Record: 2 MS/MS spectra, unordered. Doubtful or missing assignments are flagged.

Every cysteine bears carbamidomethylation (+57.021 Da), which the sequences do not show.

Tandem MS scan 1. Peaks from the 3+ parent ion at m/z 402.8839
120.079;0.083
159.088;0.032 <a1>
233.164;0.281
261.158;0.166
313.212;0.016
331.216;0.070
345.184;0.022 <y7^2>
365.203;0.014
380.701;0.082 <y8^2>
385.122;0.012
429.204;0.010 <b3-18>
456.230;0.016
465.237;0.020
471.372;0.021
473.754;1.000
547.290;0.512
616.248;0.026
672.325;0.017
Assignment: WPYAGTAEAIK
How sure: uncertain, 60%

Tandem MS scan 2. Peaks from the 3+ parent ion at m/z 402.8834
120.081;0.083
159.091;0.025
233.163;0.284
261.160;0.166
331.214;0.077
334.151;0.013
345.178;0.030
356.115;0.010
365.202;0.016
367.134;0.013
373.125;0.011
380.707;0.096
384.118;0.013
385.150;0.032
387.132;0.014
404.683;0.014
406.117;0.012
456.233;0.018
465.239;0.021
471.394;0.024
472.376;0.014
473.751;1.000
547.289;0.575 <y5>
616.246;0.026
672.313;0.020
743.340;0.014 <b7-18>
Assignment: CTVGEITDALK
How sure: uncertain, 60%

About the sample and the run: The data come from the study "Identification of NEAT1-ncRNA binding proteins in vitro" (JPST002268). Sample from Homo sapiens. Protein digestion was performed with trypsin.